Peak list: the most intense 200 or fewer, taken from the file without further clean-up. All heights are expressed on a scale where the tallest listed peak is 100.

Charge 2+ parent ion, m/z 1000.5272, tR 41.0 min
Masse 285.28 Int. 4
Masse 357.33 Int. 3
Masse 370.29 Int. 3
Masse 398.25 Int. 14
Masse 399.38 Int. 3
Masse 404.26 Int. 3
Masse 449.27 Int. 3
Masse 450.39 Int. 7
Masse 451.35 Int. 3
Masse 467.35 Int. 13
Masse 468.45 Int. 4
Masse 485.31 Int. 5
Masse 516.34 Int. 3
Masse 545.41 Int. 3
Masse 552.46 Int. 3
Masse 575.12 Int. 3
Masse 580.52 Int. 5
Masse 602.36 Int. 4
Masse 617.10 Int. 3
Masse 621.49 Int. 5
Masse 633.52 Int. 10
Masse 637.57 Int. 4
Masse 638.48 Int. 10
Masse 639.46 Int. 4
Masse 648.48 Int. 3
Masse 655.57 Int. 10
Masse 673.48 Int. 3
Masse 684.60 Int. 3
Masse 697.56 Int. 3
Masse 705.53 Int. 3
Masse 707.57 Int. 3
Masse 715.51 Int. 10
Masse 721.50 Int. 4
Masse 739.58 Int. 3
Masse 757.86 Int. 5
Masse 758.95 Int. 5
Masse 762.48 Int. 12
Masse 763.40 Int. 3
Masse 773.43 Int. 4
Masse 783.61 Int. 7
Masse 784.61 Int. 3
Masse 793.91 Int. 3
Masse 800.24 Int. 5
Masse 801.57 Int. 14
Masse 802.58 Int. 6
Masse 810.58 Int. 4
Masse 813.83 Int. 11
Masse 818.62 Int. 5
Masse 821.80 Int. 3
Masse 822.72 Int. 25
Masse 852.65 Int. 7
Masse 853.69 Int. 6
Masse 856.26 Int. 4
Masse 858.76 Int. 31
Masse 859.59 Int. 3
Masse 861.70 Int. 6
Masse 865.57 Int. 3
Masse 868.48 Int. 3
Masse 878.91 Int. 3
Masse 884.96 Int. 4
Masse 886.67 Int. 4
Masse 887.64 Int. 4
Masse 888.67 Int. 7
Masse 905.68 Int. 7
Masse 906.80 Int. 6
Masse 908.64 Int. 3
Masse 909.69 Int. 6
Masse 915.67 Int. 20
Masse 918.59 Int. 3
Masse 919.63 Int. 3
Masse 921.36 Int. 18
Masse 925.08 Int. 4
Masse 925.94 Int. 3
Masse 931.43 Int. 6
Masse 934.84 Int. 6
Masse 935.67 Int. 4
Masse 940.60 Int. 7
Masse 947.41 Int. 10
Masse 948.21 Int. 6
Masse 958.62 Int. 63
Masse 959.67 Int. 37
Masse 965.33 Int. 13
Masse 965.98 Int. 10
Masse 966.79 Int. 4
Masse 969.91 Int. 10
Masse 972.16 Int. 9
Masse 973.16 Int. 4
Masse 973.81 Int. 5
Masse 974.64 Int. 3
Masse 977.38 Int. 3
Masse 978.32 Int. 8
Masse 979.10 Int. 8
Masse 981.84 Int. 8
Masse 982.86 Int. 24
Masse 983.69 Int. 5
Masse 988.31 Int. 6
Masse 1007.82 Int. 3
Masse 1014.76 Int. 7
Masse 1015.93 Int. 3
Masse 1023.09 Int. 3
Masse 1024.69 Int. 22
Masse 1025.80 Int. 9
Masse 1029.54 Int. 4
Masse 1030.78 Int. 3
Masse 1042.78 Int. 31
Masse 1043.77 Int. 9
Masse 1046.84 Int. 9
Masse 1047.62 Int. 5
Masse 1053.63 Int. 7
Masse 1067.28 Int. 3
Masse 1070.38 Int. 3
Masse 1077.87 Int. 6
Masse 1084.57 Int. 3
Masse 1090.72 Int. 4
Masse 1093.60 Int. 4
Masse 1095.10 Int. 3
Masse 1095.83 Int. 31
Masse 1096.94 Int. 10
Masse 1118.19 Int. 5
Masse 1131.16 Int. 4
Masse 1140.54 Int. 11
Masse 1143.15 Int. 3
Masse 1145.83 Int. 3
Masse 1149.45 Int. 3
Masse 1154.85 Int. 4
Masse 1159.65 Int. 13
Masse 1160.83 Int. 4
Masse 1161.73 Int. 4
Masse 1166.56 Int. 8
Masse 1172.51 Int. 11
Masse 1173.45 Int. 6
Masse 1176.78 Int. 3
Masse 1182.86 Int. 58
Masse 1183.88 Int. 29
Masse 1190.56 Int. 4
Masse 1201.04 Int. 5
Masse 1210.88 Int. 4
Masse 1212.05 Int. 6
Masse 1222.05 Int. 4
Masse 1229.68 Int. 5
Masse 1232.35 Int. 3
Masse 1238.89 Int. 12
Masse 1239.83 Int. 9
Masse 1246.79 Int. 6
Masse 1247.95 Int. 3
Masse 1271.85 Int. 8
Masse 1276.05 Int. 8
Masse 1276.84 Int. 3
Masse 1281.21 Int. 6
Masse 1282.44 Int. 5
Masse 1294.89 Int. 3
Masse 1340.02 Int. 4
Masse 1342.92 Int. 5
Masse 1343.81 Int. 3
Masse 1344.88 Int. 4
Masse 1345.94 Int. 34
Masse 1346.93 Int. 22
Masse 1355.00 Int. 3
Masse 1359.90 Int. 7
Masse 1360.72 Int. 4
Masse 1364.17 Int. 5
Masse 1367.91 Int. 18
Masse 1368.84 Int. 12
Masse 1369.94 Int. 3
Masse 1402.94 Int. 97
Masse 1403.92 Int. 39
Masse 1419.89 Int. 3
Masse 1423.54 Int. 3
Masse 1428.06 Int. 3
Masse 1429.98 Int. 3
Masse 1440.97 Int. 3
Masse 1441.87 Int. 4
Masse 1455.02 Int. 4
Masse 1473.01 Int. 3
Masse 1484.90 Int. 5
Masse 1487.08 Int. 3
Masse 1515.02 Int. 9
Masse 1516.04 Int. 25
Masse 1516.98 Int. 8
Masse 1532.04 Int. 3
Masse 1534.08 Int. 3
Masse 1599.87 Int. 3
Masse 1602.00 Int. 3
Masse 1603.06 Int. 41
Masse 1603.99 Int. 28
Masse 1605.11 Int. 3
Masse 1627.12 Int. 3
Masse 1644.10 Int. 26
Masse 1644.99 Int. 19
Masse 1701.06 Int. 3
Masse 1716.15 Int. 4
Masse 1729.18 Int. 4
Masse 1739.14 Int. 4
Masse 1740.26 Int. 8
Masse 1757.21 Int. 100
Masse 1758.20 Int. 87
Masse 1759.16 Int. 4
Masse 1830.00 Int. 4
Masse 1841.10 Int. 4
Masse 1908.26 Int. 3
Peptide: [+57.0215]-LNLSLGYSHPVEFEIPK - moderate, 75%
Observed mass: 1999.040 Da
Ion assignments: 1757.21 b15 | 1402.94 y12 | 1758.20 b15 M+1 | 958.62 y8 | 1182.86 y10 | 1603.06 y14 | 1403.92 y12 M+1 | 959.67 y8 M+1 | 1345.94 y11 | 1095.83 y9 | 1042.78 b9 | 858.76 y15++ | 1183.88 y10 M+1 | 1603.99 y14 M+1 | 1644.10 b14 | 822.72 b14++ | 1516.04 y13 | 1346.93 y11 M+1 | 1024.69 b9-H2O | 915.67 y16++ | 1644.99 b14 M+1 | 1367.91 b12 | 801.57 b7-NH3 | 467.35 b4-H2O | 762.48 y6 | 1368.84 b12 M+1 | 1238.89 b11 | 1096.94 y9 M+1 | 655.57 b6 | 633.52 y5 | 638.48 b6-NH3 | 1025.80 b9-H2O M+1 | 1043.77 b9 M+1 | 1515.02 b13 | 1239.83 b11 M+1 | 1516.98 y13 M+1 | 888.67 b8-NH3 | 905.68 b8 | 861.70 y7 | 802.58 b7-NH3 M+1 | 1077.87 y9-H2O | 818.62 b7 | 580.52 b5-H2O | 887.64 b8-H2O | 637.57 b6-H2O | 1716.15 y15 | 639.46 b6-NH3 M+1 | 1739.14 b15-H2O | 763.40 y6 M+1

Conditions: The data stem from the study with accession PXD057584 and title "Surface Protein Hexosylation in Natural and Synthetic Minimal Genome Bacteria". Species in the dataset: Mycoplasmoides genitalium G37 and Mycoplasma mycoides subsp. capri str. GM12. Sample conditions: strain: JCVI-Syn3A; material: membrane-enriched cell fraction; genotype: synthetic minimal genome; medium: SP4 medium with 3 mg/mL maltose; time: stationary phase; extract: trypsin/Lys-C digest, C18 cleanup. Protein digestion was performed with trypsin. Instrument = LTQ Orbitrap Velos Pro. Low-resolution MS/MS; allow 0.5 m/z on fragment masses.